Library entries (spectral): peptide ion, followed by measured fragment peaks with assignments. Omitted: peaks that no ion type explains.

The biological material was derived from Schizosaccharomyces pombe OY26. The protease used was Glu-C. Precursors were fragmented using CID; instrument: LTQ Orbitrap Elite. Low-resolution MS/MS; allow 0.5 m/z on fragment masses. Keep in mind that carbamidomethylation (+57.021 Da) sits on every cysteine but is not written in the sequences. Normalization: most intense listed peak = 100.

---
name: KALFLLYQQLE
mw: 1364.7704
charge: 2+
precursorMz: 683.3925
x: [573.32,849.45,609.97,1105.59,553.43,977.54,793.41,850.44,460.25,261.08,499.25,686.42,574.35,978.50,371.15,1218.75,389.22,1053.52,500.42,794.45,1219.70,313.13,687.55,556.40,555.32,1054.51]
h: [100.0,74.9,66.8,62.7,49.4,41.9,41.7,36.8,32.8,30.8,30.0,23.7,20.0,19.1,18.7,12.6,12.0,11.9,11.5,9.8,9.5,8.8,7.1,6.1,5.5,5.4]
annotation: ["b(5)","b(7)","b(10) 2+","b(9)","b(9) 2+","b(8)","y(6)","b(7) M+1","b(4)","y(2)","y(4)-H2O","b(6)","b(5) M+1","b(8) M+1","y(3)-H2O","b(10)","y(3)","y(8)","y(4)-H2O M+1","y(6) M+1","b(10) M+1","b(3)","b(6) M+1","b(5)-NH3","b(5)-H2O","y(8) M+1"]
Estimated probability: 0.99

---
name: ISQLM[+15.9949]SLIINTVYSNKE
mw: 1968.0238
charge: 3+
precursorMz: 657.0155
x: [616.10,902.59,911.98,903.57,739.43,477.28,623.30,789.50,747.00,1015.59,622.31,525.36,468.96,954.52,937.53,772.47,936.53,738.06,884.55,840.43,771.42,740.32,451.79,1016.61,590.82,624.31,589.40,665.65,478.41,442.42,508.31,534.49,1212.77,1049.58,955.53,841.48,329.19,1213.77]
h: [100.0,76.0,57.7,46.9,37.1,34.6,34.0,33.2,29.9,26.0,24.2,21.0,20.9,17.4,16.7,16.1,15.8,15.6,14.7,14.5,14.4,14.2,13.3,12.7,12.5,11.7,11.3,10.4,10.4,10.2,9.7,8.3,8.2,7.3,7.3,6.7,6.3,5.4]
annotation: ["b(11) 2+","b(8)","b(16) 2+","b(8) M+1","y(6)","y(4)","y(5)-NH3","b(7)","b(13) 2+","b(9)","y(5)-H2O","y(9)-H2O 2+","y(8)-H2O 2+","y(8)","y(8)-NH3","b(7)-NH3","y(8)-H2O","b(13)-H2O 2+","b(8)-H2O","y(7)","b(7)-H2O","y(6) M+1","b(8) 2+","b(9) M+1","y(10) 2+","y(5)-NH3 M+1","b(5)","b(12) 2+","y(4) M+1","b(4)","b(9) 2+","y(9) 2+","b(11)-H2O","y(9)-H2O","y(8) M+1","y(7) M+1","b(3)","b(11)-H2O M+1"]
Estimated probability: 0.99

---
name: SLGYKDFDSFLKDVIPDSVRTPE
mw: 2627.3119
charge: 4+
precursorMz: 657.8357
x: [865.40,450.80,808.83,441.76,688.39,502.26,803.47,810.37,882.43,804.46,601.33,785.39,689.41,1273.60,759.14,1274.67]
h: [100.0,39.0,35.6,14.9,9.1,7.3,5.6,5.5,3.8,3.5,3.3,2.4,2.3,2.2,2.1,1.2]
annotation: ["b(15) 2+","y(8) 2+","y(14) 2+ or b(14) 2+","y(8)-H2O 2+","y(6)","y(4)","y(7)","y(21) 3+","y(8)-H2O","y(7) M+1","y(5)","y(7)-H2O","y(6) M+1","b(11)","b(13) 2+","b(11) M+1"]
Estimated probability: 0.99